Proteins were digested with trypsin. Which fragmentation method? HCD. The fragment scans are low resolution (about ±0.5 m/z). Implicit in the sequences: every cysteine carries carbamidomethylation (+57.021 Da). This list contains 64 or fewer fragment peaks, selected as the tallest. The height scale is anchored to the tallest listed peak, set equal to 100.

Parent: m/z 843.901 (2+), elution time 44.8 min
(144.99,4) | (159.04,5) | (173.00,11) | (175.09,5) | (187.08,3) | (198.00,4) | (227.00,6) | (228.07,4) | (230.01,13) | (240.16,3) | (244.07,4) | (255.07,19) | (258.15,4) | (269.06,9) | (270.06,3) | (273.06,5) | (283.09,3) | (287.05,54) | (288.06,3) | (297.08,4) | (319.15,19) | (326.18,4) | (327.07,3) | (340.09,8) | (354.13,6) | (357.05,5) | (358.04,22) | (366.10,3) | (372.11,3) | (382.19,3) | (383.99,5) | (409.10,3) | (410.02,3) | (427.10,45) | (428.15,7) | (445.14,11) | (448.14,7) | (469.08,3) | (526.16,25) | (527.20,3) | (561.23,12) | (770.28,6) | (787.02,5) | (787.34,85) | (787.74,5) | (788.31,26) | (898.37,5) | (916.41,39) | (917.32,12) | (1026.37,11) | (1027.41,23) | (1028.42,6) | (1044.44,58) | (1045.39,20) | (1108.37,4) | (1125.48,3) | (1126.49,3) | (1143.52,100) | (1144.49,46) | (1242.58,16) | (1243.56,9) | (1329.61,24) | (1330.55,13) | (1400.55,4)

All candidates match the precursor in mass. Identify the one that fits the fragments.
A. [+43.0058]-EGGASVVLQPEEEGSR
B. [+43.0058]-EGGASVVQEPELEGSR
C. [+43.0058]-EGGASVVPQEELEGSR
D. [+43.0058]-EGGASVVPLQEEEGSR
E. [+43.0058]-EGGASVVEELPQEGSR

B fits best. How many b and y ions does each candidate match? 13 for A, 17 for B, 15 for C, 13 for D and 13 for E.

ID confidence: 0.85
Interpreted peaks: y1 = 175.09, y3 = 319.15, y4 = 448.14, y5 = 561.23, y7 = 787.34, y8 = 916.41, y9 = 1044.44, y10 = 1143.52, y11 = 1242.58, y12 = 1329.61, y13 = 1400.55, b1 = 173.00, b2 = 230.01, b3 = 287.05, b4 = 358.04, b5 = 445.14, y2-H2O = 244.07, y7-NH3 = 770.28, y8-H2O = 898.37, y9-H2O = 1026.37, y9-NH3 = 1027.41, y10-H2O = 1125.48, b3-H2O = 269.06, b4-H2O = 340.09, b5-H2O = 427.10, b6-H2O = 526.16, b11-H2O = 1108.37, a1 = 144.99, b5-H2O isotope = 428.15, y8 isotope = 917.32, y9-NH3 isotope = 1028.42, y9 isotope = 1045.39, y10 isotope = 1144.49, y11 isotope = 1243.56, y12 isotope = 1330.55